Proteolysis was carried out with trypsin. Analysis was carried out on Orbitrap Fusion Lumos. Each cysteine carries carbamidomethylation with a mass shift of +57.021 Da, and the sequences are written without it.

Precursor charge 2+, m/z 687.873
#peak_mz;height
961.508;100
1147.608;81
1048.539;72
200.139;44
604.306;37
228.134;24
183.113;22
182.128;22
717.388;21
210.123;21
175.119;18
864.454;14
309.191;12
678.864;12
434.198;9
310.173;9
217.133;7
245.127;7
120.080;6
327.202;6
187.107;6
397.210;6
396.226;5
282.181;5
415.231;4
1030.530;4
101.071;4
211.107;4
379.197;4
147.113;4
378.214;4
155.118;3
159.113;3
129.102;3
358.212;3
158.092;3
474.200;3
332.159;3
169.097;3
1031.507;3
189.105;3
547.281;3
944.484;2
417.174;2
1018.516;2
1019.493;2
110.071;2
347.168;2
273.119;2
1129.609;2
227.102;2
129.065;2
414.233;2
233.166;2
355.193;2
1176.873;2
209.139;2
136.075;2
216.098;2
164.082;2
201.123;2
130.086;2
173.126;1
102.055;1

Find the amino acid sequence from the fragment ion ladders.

Precursor (2+) at m/z 687.873: neutral mass 1373.731 Da.

Here is the y series, read from the C-terminus and starting from water plus a proton (19.018):
y1 175.119: +156.101 = R
y3 347.168: +172.049 = perhaps D + G (order unknown)
y4 434.198: +87.030 = S
y5 547.281: +113.083 = L/I
y6 604.306: +57.025 = G
y7 717.388: +113.082 = L/I
y8 864.454: +147.066 = F
y9 961.508: +97.054 = P
y10 1048.539: +87.031 = S
y11 1147.608: +99.069 = V
How far from the last y ion to MH+? 227.13 = perhaps A + R, or L/I + N, or Q + V (order unknown)

For the b series, read from the N-terminus and start from a proton (1.007):
b2 228.134: +227.127 = perhaps A + R, or L/I + N, or Q + V (order unknown)
b3 327.202: +99.068 = V
b4 414.233: +87.031 = S

The steps fix {227.127}VSPFLGLS{172.049}R, where a mass stands for residues that they leave open. I and L are not distinguished.

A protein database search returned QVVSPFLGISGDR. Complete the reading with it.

QV accounts for the 227.127 gap (calc. 227.127).
GD accounts for the 172.049 gap (calc. 172.048).
Peptide mass: 1373.730 Da (calculated).

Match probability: 99%
Explained peaks: 961.51 [y9], 1147.61 [y11], 1048.54 [y10], 200.14 [a2], 604.31 [y6], 228.13 [b2], 183.11 [int IS-H2O], 717.39 [y7], 210.12 [b2-H2O], 175.12 [y1], 864.45 [y8], 309.19 [b3-H2O], 678.86 [parent-H2O++], 434.20 [y4], 310.17 [b3-NH3], 217.13 [int PF-CO], 245.13 [int PF], 120.08 [imm. F], 327.20 [b3], 187.11 [int VS], 397.21 [b4-NH3], 396.23 [b4-H2O], 415.23 [int PFLG], 1030.53 [y10-H2O], 101.07 [a1], 211.11 [b2-NH3], 159.11 [int VS-CO], 358.21 [int PFL], 158.09 [y1-NH3], 332.16 [int SPF], 169.10 [int VS-H2O], 1031.51 [y10-NH3], 547.28 [y5], 944.48 [y9-NH3], 417.17 [y4-NH3], 347.17 [y3], 273.12 [y2-NH3], 414.23 [b4], 201.12 [int IS], 173.13 [int IS-CO]